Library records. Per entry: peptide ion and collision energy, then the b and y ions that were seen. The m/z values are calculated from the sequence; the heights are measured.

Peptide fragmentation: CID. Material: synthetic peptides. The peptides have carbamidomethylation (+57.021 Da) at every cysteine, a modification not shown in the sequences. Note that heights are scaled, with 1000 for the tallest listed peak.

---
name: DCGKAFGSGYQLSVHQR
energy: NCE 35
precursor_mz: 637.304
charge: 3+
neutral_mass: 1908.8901
productMz: [175.119, 220.622, 231.094, 270.156, 276.065, 303.178, 313.672, 333.086, 340.147, 370.214, 412.174, 434.243, 440.236, 461.181, 515.775, 522.216, 532.218, 539.305, 544.286, 586.245, 587.802, 616.313, 626.337, 642.788, 679.287, 686.304, 689.847, 725.365, 736.308, 739.421, 789.413, 804.367, 817.924, 823.340, 867.480, 868.396, 880.362, 1030.543, 1043.425, 1087.564, 1171.484, 1174.596, 1231.618, 1284.568, 1371.600, 1470.668, 1607.727]
I: [1, 45, 6, 26, 90, 110, 47, 29, 18, 71, 22, 38, 304, 70, 100, 116, 91, 224, 69, 151, 103, 609, 1000, 11, 123, 76, 286, 489, 61, 518, 107, 191, 366, 65, 188, 208, 168, 20, 97, 14, 65, 6, 3, 25, 7, 14, 1]
ann: ["y1", "y3++", "b4++", "y4++", "b2", "y2", "y5++", "b3", "b6++", "y6++", "b8++", "y7++", "y3", "b4", "y8++", "b10++", "b5", "y4", "y9++", "b11++", "y10++", "y11++", "y5", "b12++", "b6", "b13++", "y12++", "y13++", "b7", "y6", "y14++", "b15++", "y15++", "b8", "y7", "b16++", "b9", "y8", "b10", "y9", "b11", "y10", "y11", "b12", "b13", "b14", "b15"]

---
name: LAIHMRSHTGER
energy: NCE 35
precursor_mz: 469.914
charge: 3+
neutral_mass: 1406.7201
productMz: [175.119, 181.095, 185.128, 218.139, 298.213, 300.148, 304.162, 361.183, 405.226, 421.715, 435.271, 462.231, 487.235, 524.279, 555.765, 566.312, 599.290, 612.307, 617.311, 647.825, 686.322, 722.413, 809.445, 842.423, 946.504, 973.463, 1047.552]
I: [67, 2, 109, 12, 32, 9, 7, 98, 70, 116, 110, 163, 558, 55, 745, 80, 33, 1000, 169, 419, 36, 6, 10, 3, 2, 3, 9]
ann: ["y1", "y3++", "b2", "b4++", "b3", "y5++", "y2", "y3", "b7++", "y7++", "b4", "y4", "y8++", "b9++", "y9++", "b5", "y5", "y10++", "b11++", "y11++", "y6", "b6", "b7", "y7", "b8", "y8", "b9"]

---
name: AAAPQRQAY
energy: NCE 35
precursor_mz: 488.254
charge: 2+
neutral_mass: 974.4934
productMz: [143.081, 182.081, 214.119, 253.118, 269.143, 298.169, 311.171, 333.172, 362.198, 381.177, 381.698, 397.717, 417.217, 439.230, 452.735, 537.278, 595.331, 665.337, 723.390, 762.389, 794.427, 833.426, 904.464]
I: [14, 67, 71, 45, 1, 3, 8, 2, 28, 7, 1000, 385, 481, 27, 24, 32, 18, 13, 68, 263, 128, 39, 1]
ann: ["b2", "y1", "b3", "y2", "y4++", "b6++", "b4", "y5++", "b7++", "y3", "y6++", "b8++", "y7++", "b5", "y8++", "y4", "b6", "y5", "b7", "y6", "b8", "y7", "y8"]

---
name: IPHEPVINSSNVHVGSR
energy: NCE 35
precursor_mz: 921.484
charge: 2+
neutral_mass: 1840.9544
productMz: [262.151, 319.172, 348.203, 418.241, 428.225, 477.246, 494.267, 528.763, 537.783, 555.300, 574.298, 585.305, 634.839, 644.338, 654.368, 673.367, 683.365, 747.887, 762.402, 768.411, 786.451, 816.416, 834.429, 855.443, 864.942, 900.494, 942.475, 987.526, 1056.518, 1074.558, 1169.602, 1188.601, 1268.671, 1287.669, 1365.723, 1424.728, 1494.766, 1523.797, 1580.818, 1631.825, 1667.850, 1728.878]
I: [1, 17, 9, 15, 2, 53, 1, 3, 2, 38, 1, 7, 1, 2, 11, 13, 119, 31, 7, 22, 31, 1000, 4, 26, 134, 14, 33, 5, 74, 2, 41, 5, 9, 16, 451, 9, 52, 14, 1, 15, 3, 1]
ann: ["y2", "y3", "b3", "y4", "y8++", "b4", "b9++", "y10++", "b10++", "y5", "b5", "y11++", "y12++", "b12++", "y6", "b6", "y13++", "y14++", "b14++", "y7", "b7", "y15++", "b16++", "y8", "y16++", "b8", "y9", "b9", "y10", "b10", "y11", "b11", "y12", "b12", "y13", "b13", "y14", "b14", "b15", "y15", "b16", "y16"]

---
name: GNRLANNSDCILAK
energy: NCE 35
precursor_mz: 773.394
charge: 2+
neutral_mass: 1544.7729
productMz: [218.150, 328.173, 331.234, 403.707, 414.210, 441.257, 444.318, 460.729, 471.723, 512.294, 553.269, 604.349, 608.280, 626.337, 664.822, 687.862, 700.341, 719.376, 740.380, 744.883, 806.408, 827.412, 920.451, 942.439, 1034.494, 1102.469, 1105.531, 1215.553, 1218.615, 1328.638, 1374.716, 1399.675]
I: [30, 78, 213, 7, 74, 96, 56, 23, 27, 128, 54, 739, 122, 226, 62, 132, 125, 92, 201, 53, 64, 81, 76, 1000, 79, 183, 73, 449, 121, 553, 8, 448]
ann: ["y2", "b3", "y3", "y7++", "b8++", "b4", "y4", "y8++", "b9++", "b5", "y10++", "y5", "b11++", "b6", "b12++", "y12++", "b13++", "y6", "b7", "y13++", "y7", "b8", "y8", "b9", "y9", "b10", "y10", "b11", "y11", "b12", "y12", "b13"]

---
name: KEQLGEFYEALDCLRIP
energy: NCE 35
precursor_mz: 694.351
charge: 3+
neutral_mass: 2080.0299
productMz: [229.155, 258.145, 329.689, 343.179, 385.256, 386.203, 387.202, 443.744, 479.263, 498.245, 498.340, 499.287, 556.309, 598.285, 625.316, 654.827, 658.370, 685.352, 712.341, 763.371, 773.397, 792.356, 832.420, 848.898, 886.482, 912.453, 926.949, 957.519, 976.975, 983.491, 995.483, 1086.561, 1124.526, 1195.563, 1249.625, 1308.647, 1423.674]
I: [21, 1, 4, 1, 26, 6, 3, 4, 6, 18, 18, 8, 7, 24, 9, 51, 45, 83, 15, 3, 32, 24, 10, 31, 7, 4, 396, 7, 5, 1000, 5, 2, 4, 2, 1, 1, 1]
ann: ["y2", "b2", "y5++", "b6++", "y3", "b3", "y6++", "y7++", "y8++", "b8++", "y4", "b4", "b5", "b10++", "y10++", "b11++", "y5", "b6", "b12++", "y12++", "y6", "b13++", "b7", "b14++", "y7", "y15++", "b15++", "y8", "y16++", "b16++", "b8", "y9", "b9", "b10", "y10", "b11", "b12"]

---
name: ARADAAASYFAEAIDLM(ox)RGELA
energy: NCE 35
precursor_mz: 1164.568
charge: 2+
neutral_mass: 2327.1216
productMz: [414.210, 485.247, 545.304, 548.265, 556.284, 627.321, 648.304, 692.340, 704.846, 714.353, 726.364, 762.360, 805.424, 851.411, 877.416, 886.930, 920.451, 970.470, 998.981, 1015.480, 1024.485, 1033.535, 1063.502, 1095.522, 1104.572, 1129.050, 1224.564, 1233.614, 1295.601, 1304.651, 1408.686, 1451.720, 1523.713, 1614.783, 1636.797, 1701.815, 1772.852, 1783.832, 1843.890, 1914.927]
I: [260, 24, 29, 3, 16, 27, 2, 7, 4, 32, 9, 6, 418, 8, 40, 5, 46, 64, 19, 8, 80, 16, 179, 47, 138, 76, 225, 27, 33, 27, 80, 29, 1000, 18, 37, 29, 16, 2, 17, 180]
ann: ["b4", "b5", "y5", "b11++", "b6", "b7", "b13++", "y6", "b14++", "b8", "y13++", "b15++", "y7", "y15++", "b9", "y16++", "y8", "b18++", "b19++", "y19++", "b10", "y9", "b20++", "b11", "y10", "y21++", "b12", "y11", "b13", "y12", "b14", "y13", "b15", "y14", "b16", "y15", "y16", "b17", "y17", "y18"]

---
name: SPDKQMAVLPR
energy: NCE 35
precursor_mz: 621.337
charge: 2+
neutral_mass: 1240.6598
productMz: [175.119, 185.092, 272.172, 278.184, 278.640, 300.119, 344.160, 385.256, 407.734, 428.214, 429.213, 471.781, 484.324, 529.295, 534.281, 555.361, 556.273, 577.821, 686.402, 687.313, 758.350, 814.460, 857.419, 942.555, 970.503, 1057.582, 1067.555, 1154.635]
I: [8, 26, 225, 2, 2, 142, 5, 362, 16, 223, 49, 599, 222, 393, 12, 378, 316, 234, 722, 395, 109, 1000, 306, 190, 265, 111, 24, 1]
ann: ["y1", "b2", "y2", "y5++", "b5++", "b3", "b6++", "y3", "y7++", "b4", "b8++", "y8++", "y4", "y9++", "b10++", "y5", "b5", "y10++", "y6", "b6", "b7", "y7", "b8", "y8", "b9", "y9", "b10", "y10"]

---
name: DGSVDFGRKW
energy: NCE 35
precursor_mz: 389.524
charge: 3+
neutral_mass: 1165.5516
productMz: [167.100, 173.056, 205.097, 245.150, 260.088, 273.661, 333.192, 347.195, 359.156, 404.709, 417.691, 454.243, 474.183, 481.738, 497.759, 526.270, 546.315, 621.251, 678.273, 693.383, 808.410]
I: [4, 114, 48, 46, 90, 52, 26, 428, 34, 1000, 8, 836, 73, 59, 503, 163, 14, 2, 1, 7, 3]
ann: ["y2++", "b2", "y1", "y3++", "b3", "y4++", "y2", "y5++", "b4", "y6++", "b8++", "y7++", "b5", "b9++", "y8++", "y9++", "y4", "b6", "b7", "y5", "y6"]

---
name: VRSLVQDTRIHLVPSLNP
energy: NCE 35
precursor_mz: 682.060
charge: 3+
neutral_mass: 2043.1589
productMz: [230.114, 256.177, 342.214, 343.198, 343.209, 430.230, 450.251, 456.293, 495.293, 527.282, 528.301, 555.361, 573.343, 584.844, 623.867, 626.351, 653.373, 709.915, 739.435, 745.410, 759.449, 798.447, 807.976, 851.486, 851.492, 876.494, 895.002, 899.495, 908.034, 965.055, 989.578, 1055.596, 1145.679, 1168.680, 1246.727]
I: [15, 1, 1, 4, 4, 4, 1, 1, 1, 156, 49, 1, 2, 12, 28, 23, 32, 90, 3, 25, 1000, 113, 16, 47, 47, 5, 23, 27, 490, 676, 2, 1, 1, 1, 1]
ann: ["y2", "b2", "b6++", "y3", "b3", "y4", "b8++", "b4", "y9++", "y5", "b9++", "b5", "y10++", "b10++", "y11++", "y6", "b11++", "b12++", "y7", "y13++", "b13++", "b7", "b14++", "y15++", "b15++", "y8", "y16++", "b8", "b16++", "b17++", "y9", "b9", "y10", "b10", "y11"]

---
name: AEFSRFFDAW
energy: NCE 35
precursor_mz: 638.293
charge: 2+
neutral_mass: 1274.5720
productMz: [201.087, 205.097, 276.134, 296.148, 348.155, 391.161, 421.203, 435.187, 443.216, 464.719, 500.730, 536.248, 538.230, 538.253, 591.289, 602.775, 685.298, 738.357, 841.399, 885.425, 928.431, 1000.452, 1071.489, 1075.500, 1204.542]
I: [40, 266, 155, 1, 21, 106, 1, 11, 4, 1, 29, 197, 396, 396, 167, 10, 119, 140, 39, 446, 87, 317, 1000, 168, 1]
ann: ["b2", "y1", "y2", "b5++", "b3", "y3", "y6++", "b4", "b7++", "y7++", "b8++", "b9++", "y4", "y8++", "b5", "y9++", "y5", "b6", "y6", "b7", "y7", "b8", "b9", "y8", "y9"]

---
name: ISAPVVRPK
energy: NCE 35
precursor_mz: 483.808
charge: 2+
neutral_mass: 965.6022
productMz: [147.113, 201.123, 244.166, 250.171, 272.160, 299.705, 348.232, 362.229, 369.213, 383.750, 400.267, 410.756, 427.266, 468.282, 499.335, 567.350, 598.404, 695.456, 723.451, 766.493, 820.504, 853.525]
I: [7, 47, 38, 1, 28, 26, 1000, 4, 7, 915, 89, 9, 257, 13, 162, 37, 110, 867, 59, 141, 8, 94]
ann: ["y1", "b2", "y2", "y4++", "b3", "y5++", "y6++", "b7++", "b4", "y7++", "y3", "b8++", "y8++", "b5", "y4", "b6", "y5", "y6", "b7", "y7", "b8", "y8"]

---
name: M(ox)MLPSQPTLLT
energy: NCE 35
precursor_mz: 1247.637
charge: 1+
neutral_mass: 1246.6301
productMz: [392.167, 447.281, 489.220, 544.334, 576.252, 672.393, 704.311, 759.425, 801.363, 856.477, 902.411, 969.562, 1015.495, 1100.602, 1128.579]
I: [19, 1, 7, 76, 16, 44, 265, 1, 13, 333, 102, 204, 484, 80, 1000]
ann: ["b3", "y4", "b4", "y5", "b5", "y6", "b6", "y7", "b7", "y8", "b8", "y9", "b9", "y10", "b10"]